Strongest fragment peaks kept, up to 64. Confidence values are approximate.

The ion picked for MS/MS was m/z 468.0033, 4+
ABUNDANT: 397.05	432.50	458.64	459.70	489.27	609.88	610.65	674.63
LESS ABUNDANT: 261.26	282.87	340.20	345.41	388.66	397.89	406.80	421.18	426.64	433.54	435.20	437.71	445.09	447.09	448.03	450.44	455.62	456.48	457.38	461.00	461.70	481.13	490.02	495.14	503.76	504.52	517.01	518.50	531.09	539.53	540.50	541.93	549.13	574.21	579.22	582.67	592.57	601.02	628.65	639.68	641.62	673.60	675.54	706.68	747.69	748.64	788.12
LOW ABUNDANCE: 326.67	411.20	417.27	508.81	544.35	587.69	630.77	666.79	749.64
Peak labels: 397.05 y7^2, 432.50 y8^2, 489.27 y9^2, 326.67 y9^3, 503.76 b8^2, 539.53 b9^2
Putative IDs: {"DLHLINWNALVHNPGR": "90%"}
Formula: C84H129N27O22
Theoretical neutral mass: 1867.9805 Da
Precursor mass error: +1.9 ppm
Intensity explained: 18%
Bond coverage: 3 of 15
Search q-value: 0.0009
Order not fixed by the main ion series: D1-W7, L10-R16

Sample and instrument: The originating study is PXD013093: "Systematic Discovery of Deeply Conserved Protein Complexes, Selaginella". This sample is of Selaginella moellendorffii origin. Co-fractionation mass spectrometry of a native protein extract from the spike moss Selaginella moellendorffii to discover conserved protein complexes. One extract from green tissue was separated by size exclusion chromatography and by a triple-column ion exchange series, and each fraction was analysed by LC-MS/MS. Recorded for this sample: run type: fraction series; material: green tissue; extract: native protein extract, size exclusion chromatography; fraction: SEC fraction 23. Protease: trypsin. Measured on Orbitrap Fusion Lumos. MS2 resolution: low (0.5 m/z tolerance).